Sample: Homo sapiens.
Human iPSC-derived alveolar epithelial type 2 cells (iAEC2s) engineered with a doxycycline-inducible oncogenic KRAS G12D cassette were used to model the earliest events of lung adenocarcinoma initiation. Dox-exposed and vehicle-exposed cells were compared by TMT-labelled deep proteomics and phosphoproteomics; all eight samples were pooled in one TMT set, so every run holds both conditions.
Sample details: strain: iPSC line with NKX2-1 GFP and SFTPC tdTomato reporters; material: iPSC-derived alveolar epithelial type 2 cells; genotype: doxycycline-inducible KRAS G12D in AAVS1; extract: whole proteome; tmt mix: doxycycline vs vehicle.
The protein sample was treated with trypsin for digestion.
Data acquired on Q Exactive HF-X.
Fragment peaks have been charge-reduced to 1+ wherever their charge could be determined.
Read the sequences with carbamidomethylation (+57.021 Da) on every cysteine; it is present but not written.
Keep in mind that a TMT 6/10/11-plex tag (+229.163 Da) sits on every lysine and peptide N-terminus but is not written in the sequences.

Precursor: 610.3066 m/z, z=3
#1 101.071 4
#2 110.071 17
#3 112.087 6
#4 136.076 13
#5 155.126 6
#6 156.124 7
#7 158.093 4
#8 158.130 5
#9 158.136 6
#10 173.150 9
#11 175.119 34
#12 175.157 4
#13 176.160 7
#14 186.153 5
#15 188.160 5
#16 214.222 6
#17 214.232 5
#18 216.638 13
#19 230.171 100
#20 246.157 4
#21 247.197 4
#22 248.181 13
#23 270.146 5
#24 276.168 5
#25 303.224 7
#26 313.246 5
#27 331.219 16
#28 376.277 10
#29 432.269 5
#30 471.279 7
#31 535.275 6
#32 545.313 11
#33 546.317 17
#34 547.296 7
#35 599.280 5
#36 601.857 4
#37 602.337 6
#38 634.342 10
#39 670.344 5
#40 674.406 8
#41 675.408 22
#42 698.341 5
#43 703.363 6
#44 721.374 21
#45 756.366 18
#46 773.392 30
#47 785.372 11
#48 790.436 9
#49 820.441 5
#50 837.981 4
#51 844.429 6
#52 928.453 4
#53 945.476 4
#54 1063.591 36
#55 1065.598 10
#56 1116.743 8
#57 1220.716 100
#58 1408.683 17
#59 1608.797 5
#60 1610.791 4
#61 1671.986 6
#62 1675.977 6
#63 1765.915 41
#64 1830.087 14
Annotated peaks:
175.119	y1 +R
432.269	y3 +TR
216.638	y3(2+)
547.296	y4 +D
773.392	y6 +PE
844.429	y7 +A
945.476	y8 +T
331.219	b1 +T
535.275	b3 +M[+15.9949]G
698.341	b4 +Y
785.372	b5 +S
158.093	y1-NH3
756.366	y6-NH3
928.453	y8-NH3
471.279	b3-CH4SO
634.342	b4-CH4SO
721.374	b5-CH4SO
820.441	b6-CH4SO
303.224	a1
670.344	a4
270.146	int. TAP
599.280	int. PEDTR
112.087	immonium R-NH3
136.076	immonium Y
230.171	intact tag
Best match: TM[+15.9949]GYSVTAPEDTRR (prob. 0.90) or TM[+15.9949]GYSVTAPEDRTR (prob. 0.05)
Two adjacent residues could be the other way round.
PTMs: oxidation on M2 | Precursor mass error: -0.5 ppm | Intensity explained: 43% | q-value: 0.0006 | Neutral mass: 1827.898 Da